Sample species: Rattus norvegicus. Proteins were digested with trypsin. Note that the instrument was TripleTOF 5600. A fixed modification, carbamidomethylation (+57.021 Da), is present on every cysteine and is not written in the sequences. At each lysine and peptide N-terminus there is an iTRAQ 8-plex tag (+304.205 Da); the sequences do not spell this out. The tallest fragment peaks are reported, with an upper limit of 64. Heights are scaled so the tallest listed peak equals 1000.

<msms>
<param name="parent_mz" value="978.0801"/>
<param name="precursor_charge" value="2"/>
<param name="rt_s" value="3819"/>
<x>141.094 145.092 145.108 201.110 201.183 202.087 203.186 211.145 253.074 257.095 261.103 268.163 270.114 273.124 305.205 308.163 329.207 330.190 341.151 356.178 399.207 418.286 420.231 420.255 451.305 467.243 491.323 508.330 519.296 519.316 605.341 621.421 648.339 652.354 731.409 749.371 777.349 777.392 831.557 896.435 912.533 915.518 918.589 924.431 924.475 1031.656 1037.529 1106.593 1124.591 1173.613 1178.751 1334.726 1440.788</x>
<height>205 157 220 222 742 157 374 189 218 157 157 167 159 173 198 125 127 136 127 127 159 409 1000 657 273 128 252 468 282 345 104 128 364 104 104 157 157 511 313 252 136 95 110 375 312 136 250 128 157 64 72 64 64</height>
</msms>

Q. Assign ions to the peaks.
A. y2 508.33, y3 621.42, y5 831.56, y6 918.59, y8 1178.75, b2 519.32, b3 648.34, b4 777.39, b5 924.48, b6 1037.53, b7 1124.59, b9 1334.73

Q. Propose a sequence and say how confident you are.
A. DVEEFLSPLLGK
Match probability: 99%

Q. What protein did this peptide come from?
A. Large ribosomal subunit protein mL49 (Mrpl49, A0A8I6AG94), residues 250 to 261.

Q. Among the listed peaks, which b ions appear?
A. b2, b3, b4, b5, b6, b7 and b9.

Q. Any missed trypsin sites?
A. None.